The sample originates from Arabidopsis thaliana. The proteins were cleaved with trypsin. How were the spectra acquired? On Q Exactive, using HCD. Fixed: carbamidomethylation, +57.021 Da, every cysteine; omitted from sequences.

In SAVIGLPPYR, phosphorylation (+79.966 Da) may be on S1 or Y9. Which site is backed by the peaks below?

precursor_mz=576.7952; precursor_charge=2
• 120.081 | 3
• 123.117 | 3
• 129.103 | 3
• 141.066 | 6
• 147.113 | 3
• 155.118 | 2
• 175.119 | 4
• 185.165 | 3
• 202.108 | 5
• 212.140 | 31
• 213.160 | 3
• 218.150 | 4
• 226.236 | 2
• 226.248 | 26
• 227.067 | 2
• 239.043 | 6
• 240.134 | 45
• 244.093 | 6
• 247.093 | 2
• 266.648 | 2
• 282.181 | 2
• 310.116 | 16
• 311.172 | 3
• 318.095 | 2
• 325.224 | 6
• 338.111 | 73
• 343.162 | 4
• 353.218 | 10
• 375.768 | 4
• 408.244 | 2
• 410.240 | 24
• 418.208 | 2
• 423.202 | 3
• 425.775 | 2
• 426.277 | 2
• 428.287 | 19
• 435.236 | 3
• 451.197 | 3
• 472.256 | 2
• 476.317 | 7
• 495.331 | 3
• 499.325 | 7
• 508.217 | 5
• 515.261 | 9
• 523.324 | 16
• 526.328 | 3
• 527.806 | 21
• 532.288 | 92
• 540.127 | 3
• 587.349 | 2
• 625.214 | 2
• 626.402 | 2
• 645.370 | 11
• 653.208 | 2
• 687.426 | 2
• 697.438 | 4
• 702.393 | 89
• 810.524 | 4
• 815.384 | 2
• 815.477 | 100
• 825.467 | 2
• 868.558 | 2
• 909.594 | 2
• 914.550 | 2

S1 carries the modification: S[+79.9663]AVIGLPPYR. ion(s): y4+ at 532.288, y6+ at 702.393 and y7+ at 815.477 | fits: S1 | does not fit: Y9.

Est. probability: 0.99
Fragment matches: 815.48 = y7+, 532.29 = y4+, 702.39 = y6+, 338.11 = b3+, 240.13 = b3-H3PO4+, 410.24 = b5-H3PO4+, 527.81 = precursor-H3PO4++, 310.12 = a3+, 523.32 = b6-H3PO4+, 645.37 = y5+, 353.22 = b4-H3PO4+, 515.26 = y4-NH3+, 141.07 = b2-H3PO4+, 239.04 = b2+, 508.22 = b5+, 175.12 = y1+, 423.20 = a4+, 451.20 = b4+, 185.17 = internal VI-CO, 213.16 = internal VI, 435.24 = y3+, 914.55 = y8+, 418.21 = y3-NH3+, 408.24 = y7++